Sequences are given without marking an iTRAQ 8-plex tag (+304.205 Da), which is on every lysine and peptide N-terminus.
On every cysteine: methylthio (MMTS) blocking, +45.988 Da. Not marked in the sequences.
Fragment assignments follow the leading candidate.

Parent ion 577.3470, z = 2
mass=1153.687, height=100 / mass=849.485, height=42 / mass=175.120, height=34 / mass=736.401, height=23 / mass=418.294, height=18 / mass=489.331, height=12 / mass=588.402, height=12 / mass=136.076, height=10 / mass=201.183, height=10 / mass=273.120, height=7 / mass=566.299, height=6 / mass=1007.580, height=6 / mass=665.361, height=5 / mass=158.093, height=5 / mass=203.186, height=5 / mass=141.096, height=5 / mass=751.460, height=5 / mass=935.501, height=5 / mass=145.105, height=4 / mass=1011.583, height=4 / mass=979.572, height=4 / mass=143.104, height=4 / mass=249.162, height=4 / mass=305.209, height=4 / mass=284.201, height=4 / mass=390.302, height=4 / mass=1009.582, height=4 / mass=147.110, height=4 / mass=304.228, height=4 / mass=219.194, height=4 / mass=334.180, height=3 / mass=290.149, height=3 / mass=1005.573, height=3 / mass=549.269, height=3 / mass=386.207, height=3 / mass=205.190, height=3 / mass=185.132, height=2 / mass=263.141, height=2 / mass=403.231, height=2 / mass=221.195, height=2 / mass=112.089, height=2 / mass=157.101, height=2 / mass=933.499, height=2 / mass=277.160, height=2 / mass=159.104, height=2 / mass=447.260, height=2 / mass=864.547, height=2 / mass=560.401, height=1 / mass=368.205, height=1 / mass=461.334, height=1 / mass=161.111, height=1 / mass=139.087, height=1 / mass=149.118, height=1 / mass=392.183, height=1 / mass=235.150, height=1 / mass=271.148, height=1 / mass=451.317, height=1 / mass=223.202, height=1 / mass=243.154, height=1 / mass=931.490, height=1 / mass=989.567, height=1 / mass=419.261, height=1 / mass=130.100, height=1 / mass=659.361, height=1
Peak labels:
136.076  imm(Y)
158.093  y1-NH3+
175.120  y1+
273.120  y2-NH3+
290.149  y2+
386.207  y3-NH3+
390.302  a1+
392.183  int YID
403.231  y3+
418.294  b1+
447.260  int AVYI
461.334  a2+
489.331  b2+
549.269  y4-NH3+
560.401  a3+
566.299  y4+
588.402  b3+
665.361  y5+
736.401  y6+
751.460  b4+
864.547  b5+
979.572  b6+
1153.687  parent+
Rank 1: LAVYIDR
Est. probability: 99%
Formula: C46[13C]7H88N13[15N]O14
Monoisotopic mass: 1152.6810 Da
Share of listed intensity explained: 63%
Bonds covered: 6 of 6
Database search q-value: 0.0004
From protein: Prelamin-A/C (LMNA, P02545)
Position in protein: 42-48
Organism: Homo sapiens
Precursor neutral mass: 1152.679 Da
Order taken from the database: none

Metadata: The origin of the sample is Homo sapiens. Conditions of this sample: strain: Calu-3; material: cells. The proteins underwent trypsin digestion. MS/MS acquired on TripleTOF 5600.